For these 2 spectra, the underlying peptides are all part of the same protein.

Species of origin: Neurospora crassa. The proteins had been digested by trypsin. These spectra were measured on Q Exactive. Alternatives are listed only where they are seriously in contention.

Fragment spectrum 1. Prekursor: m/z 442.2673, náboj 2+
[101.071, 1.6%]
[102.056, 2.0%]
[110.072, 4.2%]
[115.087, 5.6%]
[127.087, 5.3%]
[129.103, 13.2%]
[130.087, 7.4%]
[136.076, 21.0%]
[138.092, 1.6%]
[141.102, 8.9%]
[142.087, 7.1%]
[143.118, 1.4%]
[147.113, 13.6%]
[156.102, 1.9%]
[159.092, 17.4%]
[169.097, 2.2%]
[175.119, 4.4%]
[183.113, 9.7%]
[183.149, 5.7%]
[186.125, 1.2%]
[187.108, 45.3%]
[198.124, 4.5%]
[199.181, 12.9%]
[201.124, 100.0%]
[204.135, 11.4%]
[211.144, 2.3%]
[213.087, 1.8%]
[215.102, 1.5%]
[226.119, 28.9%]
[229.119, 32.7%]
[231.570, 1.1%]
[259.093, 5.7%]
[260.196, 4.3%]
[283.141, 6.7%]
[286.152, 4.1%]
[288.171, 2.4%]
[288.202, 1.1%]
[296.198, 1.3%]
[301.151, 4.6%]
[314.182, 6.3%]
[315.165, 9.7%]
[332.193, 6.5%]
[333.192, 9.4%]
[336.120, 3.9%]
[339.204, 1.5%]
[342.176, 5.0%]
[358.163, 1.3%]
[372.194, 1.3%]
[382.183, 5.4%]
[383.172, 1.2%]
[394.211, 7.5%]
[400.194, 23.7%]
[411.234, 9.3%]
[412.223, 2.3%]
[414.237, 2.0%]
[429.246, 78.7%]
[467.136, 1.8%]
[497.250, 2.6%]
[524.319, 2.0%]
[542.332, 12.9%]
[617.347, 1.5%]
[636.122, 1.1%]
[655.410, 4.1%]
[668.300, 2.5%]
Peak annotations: 201.124 [a2]; 429.246 [y4]; 187.108 [y2-NH3]; 229.119 [b2]; 226.119 [internal PQ]; 147.113 [y1]; 129.103 [y1-H2O]; 542.332 [y5]; 204.135 [y2]; 315.165 [y3-NH3]; 411.234 [y4-H2O]; 130.087 [y1-NH3]; 283.141 [internal PQG]; 332.193 [y3]; 314.182 [y3-H2O]; 183.149 [internal IP-CO]; 198.124 [internal PQ-CO]; 655.410 [y6]; 412.223 [y4-NH3]; 211.144 [internal IP]; 101.071 [imm(Q)]; 339.204 [internal IPQ]; 186.125 [y2-H2O]
Putative peptide: DLIIPQGK - 0.99

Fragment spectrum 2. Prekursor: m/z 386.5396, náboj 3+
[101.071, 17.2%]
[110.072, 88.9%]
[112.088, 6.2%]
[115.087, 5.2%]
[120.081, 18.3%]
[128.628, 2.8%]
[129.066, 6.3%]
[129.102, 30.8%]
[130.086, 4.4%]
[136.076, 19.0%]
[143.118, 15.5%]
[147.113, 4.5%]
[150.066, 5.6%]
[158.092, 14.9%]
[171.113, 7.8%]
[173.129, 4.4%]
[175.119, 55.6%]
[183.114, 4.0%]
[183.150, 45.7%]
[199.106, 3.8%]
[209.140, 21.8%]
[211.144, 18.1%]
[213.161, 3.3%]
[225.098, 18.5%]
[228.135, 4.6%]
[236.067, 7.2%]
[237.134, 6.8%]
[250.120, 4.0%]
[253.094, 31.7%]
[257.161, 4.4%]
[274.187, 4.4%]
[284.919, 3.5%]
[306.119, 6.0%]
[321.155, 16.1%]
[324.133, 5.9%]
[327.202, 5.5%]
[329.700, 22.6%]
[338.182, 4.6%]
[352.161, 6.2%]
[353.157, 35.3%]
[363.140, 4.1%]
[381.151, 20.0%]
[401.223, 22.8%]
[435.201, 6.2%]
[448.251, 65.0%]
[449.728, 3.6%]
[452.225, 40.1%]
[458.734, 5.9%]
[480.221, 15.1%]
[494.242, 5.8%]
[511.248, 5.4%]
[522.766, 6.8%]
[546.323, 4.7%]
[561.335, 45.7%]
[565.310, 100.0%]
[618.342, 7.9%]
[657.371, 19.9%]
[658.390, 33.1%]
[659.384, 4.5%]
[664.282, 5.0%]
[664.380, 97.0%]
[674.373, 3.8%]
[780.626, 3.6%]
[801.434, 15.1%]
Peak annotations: 565.310 [y4]; 664.380 [y5]; 110.072 [imm(H)]; 175.119 [y1]; 452.225 [y3]; 253.094 [internal DH]; 401.223 [y6 2+]; 209.140 [internal HV-CO]; 381.151 [internal GADH]; 136.076 [imm(Y)]; 225.098 [internal DH-CO]; 101.071 [internal GA-CO]; 321.155 [y2-NH3]; 143.118 [a2]; 801.434 [y6]; 158.092 [y1-NH3]; 171.113 [b2]; 522.766 [y9 2+]; 237.134 [internal HV]; 129.066 [internal GA]; 435.201 [y3-NH3]; 352.161 [internal DHV]; 112.088 [imm(R-NH3)]; 458.734 [y7 2+]; 324.133 [internal ADH]; 494.242 [b5]; 327.202 [internal VIN]; 338.182 [y2]; 228.135 [internal IN]; 449.728 [y7-H2O 2+]; 213.161 [internal VI]
Putative peptide: LGADHVINYR - 0.99

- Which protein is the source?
  Zinc-containing alcohol dehydrogenase (mig-6, Q7S0R4).

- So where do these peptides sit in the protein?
  DLIIPQGK (50-57), LGADHVINYR (210-219).

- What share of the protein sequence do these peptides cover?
  They account for 18 of the protein's 346 residues (5%).